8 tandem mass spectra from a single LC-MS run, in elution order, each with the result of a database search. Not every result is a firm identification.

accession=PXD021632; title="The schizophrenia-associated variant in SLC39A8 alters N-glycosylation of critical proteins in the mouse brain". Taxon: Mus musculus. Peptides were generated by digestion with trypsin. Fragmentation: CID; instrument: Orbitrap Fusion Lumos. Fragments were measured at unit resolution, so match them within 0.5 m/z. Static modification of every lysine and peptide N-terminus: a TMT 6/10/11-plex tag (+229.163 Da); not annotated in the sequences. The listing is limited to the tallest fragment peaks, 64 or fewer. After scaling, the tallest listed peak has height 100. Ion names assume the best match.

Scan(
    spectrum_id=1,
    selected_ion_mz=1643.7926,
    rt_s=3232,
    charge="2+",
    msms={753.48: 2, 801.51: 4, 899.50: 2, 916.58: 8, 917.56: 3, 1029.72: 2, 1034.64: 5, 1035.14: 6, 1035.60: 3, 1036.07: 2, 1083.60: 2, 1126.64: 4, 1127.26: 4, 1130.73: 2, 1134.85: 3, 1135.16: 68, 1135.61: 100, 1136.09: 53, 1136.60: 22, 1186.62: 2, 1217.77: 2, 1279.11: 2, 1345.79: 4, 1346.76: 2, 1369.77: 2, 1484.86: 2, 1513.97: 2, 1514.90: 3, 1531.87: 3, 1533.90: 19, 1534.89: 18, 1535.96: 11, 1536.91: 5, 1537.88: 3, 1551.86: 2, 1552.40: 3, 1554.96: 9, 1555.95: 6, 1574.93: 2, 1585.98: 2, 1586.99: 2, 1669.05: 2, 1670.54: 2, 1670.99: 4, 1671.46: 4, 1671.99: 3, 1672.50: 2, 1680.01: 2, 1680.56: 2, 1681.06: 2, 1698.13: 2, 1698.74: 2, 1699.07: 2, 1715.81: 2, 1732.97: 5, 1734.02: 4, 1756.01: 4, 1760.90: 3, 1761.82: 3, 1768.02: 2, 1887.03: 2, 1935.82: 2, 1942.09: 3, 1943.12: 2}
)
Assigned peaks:
y17²⁺	1135.61
y11	1554.96
y11 iso1	1555.95
b13	1732.97
b5	801.51
b10	1345.79
y13	1756.01
b13 iso1	1734.02
b11-NH3	1514.90
b11	1531.87
y14	1942.09
b11-H2O	1513.97
y7	1130.73
b13-NH3	1715.81
b10 iso1	1346.76
y12	1669.05
y14 iso1	1943.12
y9-NH3	1369.77
y6	1029.72
y4	753.48
Assignment: VDQNDN[Deamidated]TSLQWSNPAQQTLYFDDK, 55% or VDQNDNTSLQ[Deamidated]WSNPAQQTLYFDDK, 10% or VDQN[Deamidated]DNTSLQWSNPAQQTLYFDDK, 10%

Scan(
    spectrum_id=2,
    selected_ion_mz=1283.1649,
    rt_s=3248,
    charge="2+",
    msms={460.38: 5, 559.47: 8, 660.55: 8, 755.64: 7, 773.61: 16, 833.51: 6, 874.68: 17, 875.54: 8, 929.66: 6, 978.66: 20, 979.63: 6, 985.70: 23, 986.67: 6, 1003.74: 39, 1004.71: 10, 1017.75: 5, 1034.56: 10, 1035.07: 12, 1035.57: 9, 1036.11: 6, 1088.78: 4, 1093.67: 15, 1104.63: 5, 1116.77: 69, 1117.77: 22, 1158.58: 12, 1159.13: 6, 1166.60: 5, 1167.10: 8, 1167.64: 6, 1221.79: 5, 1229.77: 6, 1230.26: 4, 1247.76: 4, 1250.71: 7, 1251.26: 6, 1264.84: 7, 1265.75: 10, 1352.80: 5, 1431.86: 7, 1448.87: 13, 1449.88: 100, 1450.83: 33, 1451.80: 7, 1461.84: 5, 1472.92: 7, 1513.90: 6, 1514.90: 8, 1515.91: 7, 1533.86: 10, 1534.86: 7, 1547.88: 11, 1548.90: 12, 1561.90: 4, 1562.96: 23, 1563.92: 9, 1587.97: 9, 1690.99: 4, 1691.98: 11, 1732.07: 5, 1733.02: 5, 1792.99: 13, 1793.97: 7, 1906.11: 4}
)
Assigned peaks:
y12	1449.88
b8	1116.77
b7	1003.74
y12 iso1	1450.83
b7-H2O	985.70
y13	1562.96
b8 iso1	1117.77
y7	978.66
b6	874.68
b5	773.61
y8	1093.67
y15	1792.99
y14	1691.98
y10	1265.75
b7 iso1	1004.71
y13 iso1	1563.92
b13	1587.97
b3	559.47
b6 iso1	875.54
b4	660.55
y12-H2O	1431.86
b12	1472.92
y15 iso1	1793.97
b5-H2O	755.64
y7 iso1	979.63
b2	460.38
y11	1352.80
a8	1088.78
y16	1906.11
y10-H2O	1247.76
Assignment: MVVTLTELPSGN[Deamidated]DTSGLEN[Deamidated]K, 95%

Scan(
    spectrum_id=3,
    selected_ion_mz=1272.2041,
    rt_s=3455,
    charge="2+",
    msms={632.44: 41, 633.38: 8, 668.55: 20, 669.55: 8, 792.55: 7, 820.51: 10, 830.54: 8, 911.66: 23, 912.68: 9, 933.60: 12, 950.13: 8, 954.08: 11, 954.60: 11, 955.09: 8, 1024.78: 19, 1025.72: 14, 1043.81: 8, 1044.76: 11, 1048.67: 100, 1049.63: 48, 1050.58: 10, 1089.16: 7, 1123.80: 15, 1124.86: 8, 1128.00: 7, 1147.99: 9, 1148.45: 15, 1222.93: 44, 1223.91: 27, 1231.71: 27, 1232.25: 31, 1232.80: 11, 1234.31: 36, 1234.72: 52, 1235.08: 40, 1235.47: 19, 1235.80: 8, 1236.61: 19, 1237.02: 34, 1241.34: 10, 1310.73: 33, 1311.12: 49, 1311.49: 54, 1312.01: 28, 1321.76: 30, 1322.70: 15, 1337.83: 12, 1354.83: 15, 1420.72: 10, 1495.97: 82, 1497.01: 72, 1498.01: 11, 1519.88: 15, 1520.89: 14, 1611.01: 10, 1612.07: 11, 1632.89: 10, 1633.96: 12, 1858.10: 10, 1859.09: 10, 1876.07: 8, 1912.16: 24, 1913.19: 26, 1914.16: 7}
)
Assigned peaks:
b8	1048.67
y15	1495.97
y15 iso1	1497.01
b8 iso1	1049.63
y12	1222.93
b4	632.44
b11	1321.76
y12 iso1	1223.91
y19 iso1	1913.19
y19	1912.16
y9	911.66
y6	668.55
y10	1024.78
y11	1123.80
b13	1519.88
b11 iso1	1322.70
b13 iso1	1520.89
y10 iso1	1025.72
b7	933.60
b14 iso1	1633.96
y13	1337.83
y16 iso1	1612.07
y16	1611.01
b17-H2O	1858.10
b14	1632.89
b12	1420.72
b6	820.51
y9 iso1	912.68
b17	1876.07
b4 iso1	633.38
y11 iso1	1124.86
a6	792.55
Assignment: SVTN[Deamidated]STLN[Deamidated]GTDVVLGSVPVIIAR, 95%

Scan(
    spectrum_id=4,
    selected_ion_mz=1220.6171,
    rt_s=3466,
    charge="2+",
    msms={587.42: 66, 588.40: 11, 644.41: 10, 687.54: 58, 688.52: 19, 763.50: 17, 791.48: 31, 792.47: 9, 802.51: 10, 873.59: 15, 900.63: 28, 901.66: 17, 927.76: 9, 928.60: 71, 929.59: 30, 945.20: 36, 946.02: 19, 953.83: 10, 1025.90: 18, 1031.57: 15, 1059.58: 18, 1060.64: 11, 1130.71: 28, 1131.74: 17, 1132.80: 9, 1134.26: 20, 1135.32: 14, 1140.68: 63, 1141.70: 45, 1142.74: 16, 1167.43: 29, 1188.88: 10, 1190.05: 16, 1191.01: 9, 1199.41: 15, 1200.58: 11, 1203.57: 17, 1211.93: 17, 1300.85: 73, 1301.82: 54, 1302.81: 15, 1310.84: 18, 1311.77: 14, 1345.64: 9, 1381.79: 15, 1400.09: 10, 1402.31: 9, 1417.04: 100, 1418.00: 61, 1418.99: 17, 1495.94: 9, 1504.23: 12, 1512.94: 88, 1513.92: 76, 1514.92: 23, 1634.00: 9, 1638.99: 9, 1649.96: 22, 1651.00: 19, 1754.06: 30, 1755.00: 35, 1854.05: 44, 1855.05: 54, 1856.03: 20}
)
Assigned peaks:
y14	1512.94
y14 iso1	1513.92
y12	1300.85
b6	928.60
b3	587.42
b8	1140.68
y6	687.54
y12 iso1	1301.82
y17 iso1	1855.05
b8 iso1	1141.70
y17	1854.05
b14 iso1	1755.00
b5	791.48
b6 iso1	929.59
b14	1754.06
y10	1130.71
a6	900.63
y15	1649.96
y6 iso1	688.52
y15 iso1	1651.00
y9	1059.58
b10	1310.84
y10 iso1	1131.74
prec-H2O²⁺	1211.93
a5	763.50
b11	1381.79
y8	873.59
b10 iso1	1311.77
b3 iso1	588.40
y9 iso1	1060.64
b4	644.41
y7	802.51
b5 iso1	792.47
y17²⁺	927.76
b13	1638.99
Assignment: LEDGFHPDAVAWAN[Deamidated]LTNAIR, 85% or LEDGFHPDAVAWANLTN[Deamidated]AIR, 10%

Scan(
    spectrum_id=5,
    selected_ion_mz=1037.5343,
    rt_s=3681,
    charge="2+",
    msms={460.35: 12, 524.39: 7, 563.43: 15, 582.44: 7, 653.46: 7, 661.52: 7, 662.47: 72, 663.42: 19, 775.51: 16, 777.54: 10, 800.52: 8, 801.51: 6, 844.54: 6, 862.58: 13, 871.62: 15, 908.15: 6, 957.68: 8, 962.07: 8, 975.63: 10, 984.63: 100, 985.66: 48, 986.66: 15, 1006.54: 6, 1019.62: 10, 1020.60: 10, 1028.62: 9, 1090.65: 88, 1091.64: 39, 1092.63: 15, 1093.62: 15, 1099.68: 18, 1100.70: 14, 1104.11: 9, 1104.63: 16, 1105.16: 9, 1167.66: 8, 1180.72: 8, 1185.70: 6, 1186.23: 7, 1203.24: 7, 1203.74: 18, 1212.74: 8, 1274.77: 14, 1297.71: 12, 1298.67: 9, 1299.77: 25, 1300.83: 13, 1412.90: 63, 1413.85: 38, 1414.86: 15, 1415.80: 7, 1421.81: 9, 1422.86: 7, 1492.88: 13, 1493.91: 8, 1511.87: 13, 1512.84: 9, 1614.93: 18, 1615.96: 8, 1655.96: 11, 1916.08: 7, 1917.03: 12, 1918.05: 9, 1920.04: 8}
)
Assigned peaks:
y8	984.63
b8	1090.65
b4	662.47
y12	1412.90
y8 iso1	985.66
b8 iso1	1091.64
y12 iso1	1413.85
y11	1299.77
b4 iso1	663.42
b9	1203.74
y9	1099.68
y14	1614.93
b5	775.51
y7	871.62
y9 iso1	1100.70
b10	1274.77
b6	862.58
b12	1492.88
y11 iso1	1300.83
b2	460.35
b13	1655.96
b7	975.63
prec-H2O²⁺	1028.62
b11	1421.81
y6	800.52
y14 iso1	1615.96
b7-H2O	957.68
y10	1212.74
b12 iso1	1493.91
b11 iso1	1422.86
y5	653.46
y4	582.44
b6-H2O	844.54
b9-H2O	1185.70
Assignment: TESN[Deamidated]LSIDIAFAYPFR, 98%

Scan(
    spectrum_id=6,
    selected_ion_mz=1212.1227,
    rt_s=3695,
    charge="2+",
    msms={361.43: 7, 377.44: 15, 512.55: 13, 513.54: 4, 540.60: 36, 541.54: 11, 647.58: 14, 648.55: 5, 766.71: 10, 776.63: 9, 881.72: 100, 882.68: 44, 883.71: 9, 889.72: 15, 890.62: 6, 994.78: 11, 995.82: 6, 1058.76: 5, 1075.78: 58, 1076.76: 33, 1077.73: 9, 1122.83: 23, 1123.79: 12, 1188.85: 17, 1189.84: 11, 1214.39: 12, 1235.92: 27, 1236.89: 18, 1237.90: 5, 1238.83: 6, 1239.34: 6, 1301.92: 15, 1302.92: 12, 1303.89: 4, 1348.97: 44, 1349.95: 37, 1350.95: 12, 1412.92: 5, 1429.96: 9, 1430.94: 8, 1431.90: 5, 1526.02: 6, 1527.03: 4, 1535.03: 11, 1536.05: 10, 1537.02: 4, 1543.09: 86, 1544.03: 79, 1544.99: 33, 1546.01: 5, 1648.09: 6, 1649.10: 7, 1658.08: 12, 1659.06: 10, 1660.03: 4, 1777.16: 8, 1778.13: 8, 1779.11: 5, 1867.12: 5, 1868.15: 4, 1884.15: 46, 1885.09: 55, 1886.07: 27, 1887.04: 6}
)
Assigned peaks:
b5	881.72
y13	1543.09
y13 iso1	1544.03
y9	1075.78
y16 iso1	1885.09
y16	1884.15
b5 iso1	882.68
b9	1348.97
b9 iso1	1349.95
b2	540.60
y9 iso1	1076.76
b8	1235.92
b7	1122.83
b8 iso1	1236.89
y10	1188.85
b1	377.44
y8	889.72
y11	1301.92
y6	647.58
a2	512.55
b7 iso1	1123.79
y11 iso1	1302.92
y14	1658.08
b10	1535.03
b2 iso1	541.54
b6	994.78
y10 iso1	1189.84
y14 iso1	1659.06
b10 iso1	1536.05
b4	766.71
y7	776.63
y12	1429.96
b12	1777.16
y12 iso1	1430.94
b12 iso1	1778.13
b11 iso1	1649.10
y3	361.43
b11	1648.09
b6 iso1	995.82
y13-NH3	1526.02
y8 iso1	890.62
y16-NH3	1867.12
y12-NH3	1412.92
y6 iso1	648.55
y9-NH3	1058.76
y13-NH3 iso1	1527.03
y16-NH3 iso1	1868.15
Assignment: FYPEDLQLIWLEN[Deamidated]GNVSR, 60% or FYPEDLQLIWLENGN[Deamidated]VSR, 35%

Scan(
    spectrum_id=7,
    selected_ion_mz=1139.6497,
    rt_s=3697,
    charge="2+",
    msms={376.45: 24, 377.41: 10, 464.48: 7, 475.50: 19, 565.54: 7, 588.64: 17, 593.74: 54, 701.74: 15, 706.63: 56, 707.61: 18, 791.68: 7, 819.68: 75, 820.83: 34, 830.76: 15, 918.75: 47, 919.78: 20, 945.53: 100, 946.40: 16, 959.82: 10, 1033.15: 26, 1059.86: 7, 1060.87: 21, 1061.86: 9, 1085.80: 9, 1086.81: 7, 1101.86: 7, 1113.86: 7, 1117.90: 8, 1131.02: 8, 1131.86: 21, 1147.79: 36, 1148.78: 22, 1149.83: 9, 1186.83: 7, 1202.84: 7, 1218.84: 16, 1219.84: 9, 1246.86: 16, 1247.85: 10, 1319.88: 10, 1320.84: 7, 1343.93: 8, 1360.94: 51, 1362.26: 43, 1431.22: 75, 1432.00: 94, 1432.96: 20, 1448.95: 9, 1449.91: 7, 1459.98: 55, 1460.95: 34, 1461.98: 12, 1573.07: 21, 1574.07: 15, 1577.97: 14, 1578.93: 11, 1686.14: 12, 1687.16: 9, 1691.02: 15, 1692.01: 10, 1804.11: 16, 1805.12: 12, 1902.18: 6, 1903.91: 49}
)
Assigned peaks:
b5	819.68
b4	706.63
y11	1459.98
y10	1360.94
b6	918.75
b8	1147.79
y11 iso1	1460.95
b5 iso1	820.83
y1	376.45
b8 iso1	1148.78
y7	1060.87
y8	1131.86
y12	1573.07
b6 iso1	919.78
y2	475.50
b4 iso1	707.61
y3	588.64
y9	1246.86
b9	1218.84
b14	1804.11
b13	1691.02
y4	701.74
y5	830.76
y12 iso1	1574.07
b12	1577.97
b14 iso1	1805.12
y13	1686.14
b12 iso1	1578.93
y6	959.82
b13 iso1	1692.01
b10	1319.88
y9 iso1	1247.85
b1	377.41
b9 iso1	1219.84
b11	1448.95
y13 iso1	1687.16
y7 iso1	1061.86
prec-H2O²⁺	1131.02
y10-NH3	1343.93
a5	791.68
a3	565.54
b11 iso1	1449.91
b2	464.48
b10 iso1	1320.84
y8-H2O	1113.86
y15	1902.18
Assignment: FSELIVNN[Deamidated]ATEELLVK, 90% or FSELIVN[Deamidated]NATEELLVK, 5%

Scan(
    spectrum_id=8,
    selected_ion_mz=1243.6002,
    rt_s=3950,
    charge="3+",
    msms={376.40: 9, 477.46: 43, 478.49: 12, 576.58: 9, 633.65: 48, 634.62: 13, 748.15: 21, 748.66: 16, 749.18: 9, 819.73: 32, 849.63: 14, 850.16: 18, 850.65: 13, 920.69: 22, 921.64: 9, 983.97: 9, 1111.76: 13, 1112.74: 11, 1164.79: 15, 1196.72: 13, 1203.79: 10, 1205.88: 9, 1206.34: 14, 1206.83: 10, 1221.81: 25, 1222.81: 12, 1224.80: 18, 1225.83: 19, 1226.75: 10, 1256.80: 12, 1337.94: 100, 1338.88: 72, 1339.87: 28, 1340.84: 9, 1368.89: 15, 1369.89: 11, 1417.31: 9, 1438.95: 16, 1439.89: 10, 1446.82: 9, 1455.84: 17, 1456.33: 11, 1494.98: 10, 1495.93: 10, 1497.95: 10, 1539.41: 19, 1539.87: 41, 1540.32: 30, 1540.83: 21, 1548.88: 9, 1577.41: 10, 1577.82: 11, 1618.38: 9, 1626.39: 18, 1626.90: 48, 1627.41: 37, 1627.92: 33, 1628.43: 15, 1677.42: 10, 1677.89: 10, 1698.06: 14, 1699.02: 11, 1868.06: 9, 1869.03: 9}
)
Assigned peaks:
b10	1337.94
b10 iso1	1338.88
y4	633.65
y12	1626.90
y2	477.46
b25-H2O²⁺	1539.87
y5	819.73
y9	1221.81
y6	920.69
b9	1224.80
b24²⁺	1455.84
b11	1438.95
y10	1368.89
y8	1164.79
y13²⁺	849.63
y13	1698.06
y4 iso1	634.62
y19²⁺	1196.72
b8	1111.76
y9 iso1	1222.81
y2 iso1	478.49
b8 iso1	1112.74
y10 iso1	1369.89
y13 iso1	1699.02
y11 or y24²⁺	1497.95
b26²⁺	1577.41
y9-H2O	1203.79
b28²⁺	1677.42
b11 iso1	1439.89
b9-H2O	1206.83
y1	376.40
y3	576.58
b25²⁺	1548.88
b24-H2O²⁺	1446.82
y6 iso1	921.64
Assignment: SGTIFDNFLITN[Deamidated]DEAYAEEFGN[Deamidated]ETWGVTK, 50% or SGTIFDN[Deamidated]FLITNDEAYAEEFGN[Deamidated]ETWGVTK, 20%